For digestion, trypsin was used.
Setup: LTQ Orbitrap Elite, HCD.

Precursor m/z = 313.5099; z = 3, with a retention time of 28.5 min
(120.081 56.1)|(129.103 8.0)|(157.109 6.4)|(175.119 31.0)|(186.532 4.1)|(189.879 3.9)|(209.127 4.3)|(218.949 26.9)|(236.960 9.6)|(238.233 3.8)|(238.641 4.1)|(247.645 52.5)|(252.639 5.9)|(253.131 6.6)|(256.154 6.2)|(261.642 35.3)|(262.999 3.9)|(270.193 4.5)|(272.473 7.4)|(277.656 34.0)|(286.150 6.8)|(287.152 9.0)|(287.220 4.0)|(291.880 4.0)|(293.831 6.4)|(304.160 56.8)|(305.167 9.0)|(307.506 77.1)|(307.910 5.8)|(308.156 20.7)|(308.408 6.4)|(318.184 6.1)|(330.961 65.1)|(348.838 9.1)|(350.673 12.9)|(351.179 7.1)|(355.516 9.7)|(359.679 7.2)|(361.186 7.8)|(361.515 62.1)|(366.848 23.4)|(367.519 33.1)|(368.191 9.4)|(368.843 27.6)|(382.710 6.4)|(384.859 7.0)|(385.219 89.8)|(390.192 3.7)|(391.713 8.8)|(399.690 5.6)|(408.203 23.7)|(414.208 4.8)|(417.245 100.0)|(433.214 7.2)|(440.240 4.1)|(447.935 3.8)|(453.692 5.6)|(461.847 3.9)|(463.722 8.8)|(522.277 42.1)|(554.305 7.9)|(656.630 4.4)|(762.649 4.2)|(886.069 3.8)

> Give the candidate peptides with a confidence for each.
RIDHLER 99%

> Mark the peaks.
417.245 y3 | 385.219 b3 | 307.506 p-H2O³⁺ | 304.160 y2 | 522.277 b4 | 261.642 b4²⁺ | 277.656 y4²⁺ | 175.119 y1 | 368.191 b3-NH3 | 391.713 y6²⁺ | 554.305 y4 | 286.150 y2-H2O | 253.131 b4-NH3²⁺ | 157.109 y1-H2O | 382.710 b6²⁺ | 318.184 b5²⁺ | 252.639 b4-H2O²⁺ | 270.193 b2 | 209.127 y3²⁺

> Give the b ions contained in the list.
b2, b3, b4, b5 and b6.

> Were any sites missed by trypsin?
Missed after R1; count 1.

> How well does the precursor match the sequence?
The theoretical m/z is 313.5104, which gives an error of -1.6 ppm.

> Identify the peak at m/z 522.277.
That peak, m/z 522.277, is b4: the first 4 residues (RIDH), charge 1+.